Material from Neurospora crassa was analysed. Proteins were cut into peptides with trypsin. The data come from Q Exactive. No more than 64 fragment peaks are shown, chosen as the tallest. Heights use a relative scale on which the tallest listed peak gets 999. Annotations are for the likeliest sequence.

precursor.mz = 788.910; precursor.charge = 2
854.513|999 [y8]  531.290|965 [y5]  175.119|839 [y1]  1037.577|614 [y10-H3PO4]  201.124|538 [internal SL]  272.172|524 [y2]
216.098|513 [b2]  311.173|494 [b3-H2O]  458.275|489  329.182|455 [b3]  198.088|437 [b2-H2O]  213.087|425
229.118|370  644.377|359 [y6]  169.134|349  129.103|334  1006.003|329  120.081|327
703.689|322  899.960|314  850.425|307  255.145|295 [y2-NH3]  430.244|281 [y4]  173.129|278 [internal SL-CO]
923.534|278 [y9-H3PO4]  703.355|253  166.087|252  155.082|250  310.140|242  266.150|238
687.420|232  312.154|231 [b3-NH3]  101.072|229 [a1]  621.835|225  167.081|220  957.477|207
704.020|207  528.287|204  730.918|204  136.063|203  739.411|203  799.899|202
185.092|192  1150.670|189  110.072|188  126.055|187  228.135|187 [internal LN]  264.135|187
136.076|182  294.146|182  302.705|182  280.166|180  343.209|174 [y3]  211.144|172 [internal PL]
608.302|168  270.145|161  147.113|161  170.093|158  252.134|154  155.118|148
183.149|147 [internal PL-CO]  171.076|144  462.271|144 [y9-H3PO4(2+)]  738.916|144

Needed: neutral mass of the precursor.
Using (m/z − 1.00728) × 2, the mass is 1575.805 Da.

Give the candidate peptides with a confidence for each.
QSLLNS(ph)PLITSAPR
Reliability: 0.99

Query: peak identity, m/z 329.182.
The peak at m/z 329.182 is b3: the first 3 residues (QSL), charge 1+.

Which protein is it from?
DUF4045 domain-containing protein (NCU00219, Q7RXK8), residues 252 to 265.